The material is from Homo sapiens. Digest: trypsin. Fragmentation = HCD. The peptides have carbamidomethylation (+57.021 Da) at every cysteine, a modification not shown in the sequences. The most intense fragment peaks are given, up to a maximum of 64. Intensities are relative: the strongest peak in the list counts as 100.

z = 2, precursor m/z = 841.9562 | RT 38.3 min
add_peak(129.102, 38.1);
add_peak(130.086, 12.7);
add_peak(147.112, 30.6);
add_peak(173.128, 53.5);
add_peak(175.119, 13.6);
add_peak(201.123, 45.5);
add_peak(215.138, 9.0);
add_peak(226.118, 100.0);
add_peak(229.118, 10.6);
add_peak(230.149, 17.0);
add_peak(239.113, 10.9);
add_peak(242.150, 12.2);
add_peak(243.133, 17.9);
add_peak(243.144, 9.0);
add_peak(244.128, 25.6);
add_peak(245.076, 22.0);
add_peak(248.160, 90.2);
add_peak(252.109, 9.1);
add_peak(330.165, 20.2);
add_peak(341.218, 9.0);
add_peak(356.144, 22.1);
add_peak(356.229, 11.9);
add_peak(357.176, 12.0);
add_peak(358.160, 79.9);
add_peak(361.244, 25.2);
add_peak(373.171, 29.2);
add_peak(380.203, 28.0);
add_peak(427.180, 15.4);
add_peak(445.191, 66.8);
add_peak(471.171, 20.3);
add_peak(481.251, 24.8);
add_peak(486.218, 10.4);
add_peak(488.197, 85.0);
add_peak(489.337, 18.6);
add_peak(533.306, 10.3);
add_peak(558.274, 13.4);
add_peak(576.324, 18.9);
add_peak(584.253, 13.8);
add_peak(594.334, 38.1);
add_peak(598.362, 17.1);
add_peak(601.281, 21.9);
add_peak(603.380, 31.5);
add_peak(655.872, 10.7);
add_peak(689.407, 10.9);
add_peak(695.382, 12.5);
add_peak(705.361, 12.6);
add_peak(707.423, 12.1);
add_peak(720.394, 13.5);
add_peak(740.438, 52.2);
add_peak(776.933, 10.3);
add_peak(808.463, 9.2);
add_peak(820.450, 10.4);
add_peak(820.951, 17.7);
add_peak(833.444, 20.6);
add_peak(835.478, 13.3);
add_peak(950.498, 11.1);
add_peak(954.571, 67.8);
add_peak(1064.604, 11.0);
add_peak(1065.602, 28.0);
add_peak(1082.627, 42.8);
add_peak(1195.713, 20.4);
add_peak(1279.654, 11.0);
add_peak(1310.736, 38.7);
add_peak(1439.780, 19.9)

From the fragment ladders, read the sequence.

The precursor ion (m/z 841.9562, charge 2+) has a neutral mass of 1681.898 Da.

Reading from the C-terminal end, the y series starts at water plus a proton (19.018):
y1 147.112: +128.094 = K
y2 248.160: +101.048 = T
y3 361.244: +113.084 = L/I
y4 489.337: +128.093 = K
y5 603.380: +114.043 = N
y6 740.438: +137.058 = H
y8 954.571: +214.133 = maybe L/I + T; order not shown
y9 1082.627: +128.056 = Q
y10 1195.713: +113.086 = L/I
y11 1310.736: +115.023 = D
y12 1439.780: +129.044 = E
The whole peptide (MH+) lies 243.13 above the last y ion, matching maybe D + K, or R + S; order not shown

The b ions, taken from the N-terminus, build up from a proton (1.007):
b2 244.128: +243.121 = maybe D + K, or G + W, or R + S; order not shown
b3 373.171: +129.043 = E
b4 488.197: +115.026 = D
b5 601.281: +113.084 = L/I

The steps fix [243.121 Da]EDLQ[214.133 Da]HNKLTK, where a mass stands for residues that they leave open. Any L could be I.

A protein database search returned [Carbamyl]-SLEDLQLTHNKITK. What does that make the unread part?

243.121 Da is [Carbamyl]-SL, whose residues add up to 243.122.
214.133 Da is LT, whose residues add up to 214.132.
Peptide mass: 1681.900 Da (calculated).

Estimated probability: 0.99
Peaks accounted for: y1-H2O = 129.10, y1-NH3 = 130.09, y1 = 147.11, DL-CO internal = 201.12, LT internal = 215.14, b2-H2O = 226.12, DL internal = 229.12, y2-H2O = 230.15, TH internal = 239.11, LQ internal = 242.15, LE internal = 243.13, NK internal = 243.14, b2 = 244.13, ED internal = 245.08, y2 = 248.16, HN internal = 252.11, NKI internal = 356.23, DLQ internal = 357.18, LED internal = 358.16, y3 = 361.24, b3 = 373.17, HNK internal = 380.20, THNK internal = 481.25, EDLQ internal = 486.22, b4 = 488.20, y4 = 489.34, y9-NH3(2+) = 533.31, y10(2+) = 598.36, b5 = 601.28, y5 = 603.38, y11(2+) = 655.87, y12(2+) = 720.39, y6 = 740.44, y13(2+) = 776.93, p-NH3(2+) = 833.44, y8 = 954.57, y9-NH3 = 1065.60, y9 = 1082.63, y10 = 1195.71, y11 = 1310.74, y12 = 1439.78